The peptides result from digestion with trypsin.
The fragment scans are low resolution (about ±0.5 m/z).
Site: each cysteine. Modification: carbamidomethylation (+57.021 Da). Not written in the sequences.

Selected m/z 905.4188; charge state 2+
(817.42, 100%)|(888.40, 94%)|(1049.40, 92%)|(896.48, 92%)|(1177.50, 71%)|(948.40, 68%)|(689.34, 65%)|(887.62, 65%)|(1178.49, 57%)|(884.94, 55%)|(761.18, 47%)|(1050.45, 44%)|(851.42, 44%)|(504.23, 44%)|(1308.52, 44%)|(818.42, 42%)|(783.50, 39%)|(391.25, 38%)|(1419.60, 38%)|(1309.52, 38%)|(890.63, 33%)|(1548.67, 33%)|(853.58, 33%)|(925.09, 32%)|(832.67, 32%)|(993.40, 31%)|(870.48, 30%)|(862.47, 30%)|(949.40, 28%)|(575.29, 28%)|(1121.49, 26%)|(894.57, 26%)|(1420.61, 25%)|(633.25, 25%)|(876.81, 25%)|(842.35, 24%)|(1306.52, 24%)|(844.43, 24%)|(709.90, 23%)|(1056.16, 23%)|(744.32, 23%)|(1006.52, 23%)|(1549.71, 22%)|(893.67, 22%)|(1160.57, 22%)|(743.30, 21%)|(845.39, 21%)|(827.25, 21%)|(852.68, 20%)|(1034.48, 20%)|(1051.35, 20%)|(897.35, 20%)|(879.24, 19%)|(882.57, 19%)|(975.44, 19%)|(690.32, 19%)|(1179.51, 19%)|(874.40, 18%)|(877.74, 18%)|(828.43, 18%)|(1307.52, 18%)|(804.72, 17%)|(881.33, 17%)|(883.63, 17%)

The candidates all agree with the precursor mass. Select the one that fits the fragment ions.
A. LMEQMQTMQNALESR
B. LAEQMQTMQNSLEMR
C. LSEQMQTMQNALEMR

A (LMEQMQTMQNALESR). Matched b and y ions: 18 for A, 1 for B and 2 for C.

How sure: 99%
What each peak is:
  391.25 y3+
  504.23 y4+
  575.29 y5+
  689.34 y6+
  817.42 y7+
  948.40 y8+
  1049.40 y9+
  1177.50 y10+
  1308.52 y11+
  783.50 y13++
  633.25 b5+
  761.18 b6+
  862.47 b7+
  993.40 b8+
  1121.49 b9+
  1306.52 b11+
  1419.60 b12+
  1548.67 b13+
  1160.57 y10-NH3+
  709.90 y12-H2O++
  743.30 b6-H2O+
  744.32 b6-NH3+
  844.43 b7-H2O+
  975.44 b8-H2O+
  896.48 parent-H2O++
  690.32 y6+ isotope
  818.42 y7+ isotope
  949.40 y8+ isotope
  1050.45 y9+ isotope
  1178.49 y10+ isotope
  1307.52 b11+ isotope
  1309.52 y11+ isotope
  1420.61 b12+ isotope
  1549.71 b13+ isotope